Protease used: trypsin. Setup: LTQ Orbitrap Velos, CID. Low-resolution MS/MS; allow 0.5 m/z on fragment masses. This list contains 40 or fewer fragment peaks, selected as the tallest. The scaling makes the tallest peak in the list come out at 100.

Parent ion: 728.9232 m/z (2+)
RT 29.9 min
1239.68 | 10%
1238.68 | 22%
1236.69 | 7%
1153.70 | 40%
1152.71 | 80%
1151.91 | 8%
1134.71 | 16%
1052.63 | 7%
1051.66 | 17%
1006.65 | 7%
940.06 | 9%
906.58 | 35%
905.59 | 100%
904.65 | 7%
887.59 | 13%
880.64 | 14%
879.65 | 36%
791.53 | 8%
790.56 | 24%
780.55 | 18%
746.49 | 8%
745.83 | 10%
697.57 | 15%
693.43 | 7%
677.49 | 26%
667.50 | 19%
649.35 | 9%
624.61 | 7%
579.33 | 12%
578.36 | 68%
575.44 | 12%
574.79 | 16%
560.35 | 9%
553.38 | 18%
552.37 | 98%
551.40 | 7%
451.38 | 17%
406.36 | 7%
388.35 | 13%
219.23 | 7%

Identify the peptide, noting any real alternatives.
[+304.2054]-TGDVIDTK[+304.2054]
Confidence: 99%

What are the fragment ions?
b6: 905.59
y2: 552.37
b3: 578.36
y5: 879.65
b6 isotope: 906.58
b4: 677.49
b5: 790.56
y3: 667.50
y2 isotope: 553.38
y4: 780.55
y1: 451.38
y7: 1051.66
y5 isotope: 880.64
b6-18: 887.59
b3 isotope: 579.33
b3-18: 560.35
b5 isotope: 791.53
b7: 1006.65
b1: 406.36
y7 isotope: 1052.63

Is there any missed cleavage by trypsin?
No.

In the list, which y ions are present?
y1, y2, y3, y4, y5 and y7.

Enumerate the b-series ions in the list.
b1, b3, b4, b5, b6 and b7.

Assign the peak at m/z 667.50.
The signal at m/z 667.50 is annotated y3: the last 3 residues (DTK), charge 1+.